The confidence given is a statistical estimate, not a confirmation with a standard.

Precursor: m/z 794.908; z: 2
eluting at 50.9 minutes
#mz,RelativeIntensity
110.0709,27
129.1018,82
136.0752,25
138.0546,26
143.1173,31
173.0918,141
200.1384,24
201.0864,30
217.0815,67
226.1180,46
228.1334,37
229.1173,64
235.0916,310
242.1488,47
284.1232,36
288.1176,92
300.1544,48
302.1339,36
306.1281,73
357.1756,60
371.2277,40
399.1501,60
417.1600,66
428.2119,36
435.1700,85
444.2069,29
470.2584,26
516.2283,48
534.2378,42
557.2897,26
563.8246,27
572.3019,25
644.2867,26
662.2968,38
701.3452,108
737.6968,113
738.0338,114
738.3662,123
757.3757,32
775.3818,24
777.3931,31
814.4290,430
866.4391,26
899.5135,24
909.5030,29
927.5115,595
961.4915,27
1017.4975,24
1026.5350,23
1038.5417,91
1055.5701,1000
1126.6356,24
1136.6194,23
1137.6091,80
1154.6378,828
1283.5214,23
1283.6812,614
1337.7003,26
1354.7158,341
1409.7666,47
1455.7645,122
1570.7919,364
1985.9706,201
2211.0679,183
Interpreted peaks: y2 235.0916; y3 306.1281; y4 435.1700; y5 534.2378; y6 662.2968; y7 775.3818; y9 1017.4975; b3 371.2277; b5 572.3019; b6 701.3452; b7 814.4290; b8 927.5115; b9 1055.5701; b10 1154.6378; b11 1283.6812; b12 1354.7158; b13 1455.7645; y2-H2O 217.0815; y3-H2O 288.1176; y4-H2O 417.1600; y5-H2O 516.2283; y6-H2O 644.2867; y7-H2O 757.3757; b8-H2O 909.5030; b9-NH3 1038.5417; b10-H2O 1136.6194; b10-NH3 1137.6091; b12-NH3 1337.7003; a8 899.5135; a10 1126.6356; int(AT) 173.0918; int(IN-CO) 200.1384; int(EA) 201.0864; int(IN) 228.1334; int(VE) 229.1173; int(IQ) 242.1488; int(EAT-H2O) 284.1232; int(VEA) 300.1544; int(EAT) 302.1339; int(EIN) 357.1756; int(QVEA) 428.2119; int(EINS) 444.2069; int(IQVE) 470.2584
Match: KEINSEIIQVEATD
Estimated confidence: near certain
Could also be: none close
Calculated mass: 1587.7992 Da
Intensity explained: 79%
Backbone bonds with an ion: 10 of 13
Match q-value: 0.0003
Protein: FAT atypical cadherin 1 (FAT1, A0A3Q1M5W5)
Organism: Bos taurus
Order not fixed by the main ion series: K1-I3, N4-S5

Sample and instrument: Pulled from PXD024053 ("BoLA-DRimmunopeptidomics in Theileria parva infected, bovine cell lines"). The sample comes from Bos taurus. No protease was added before measurement.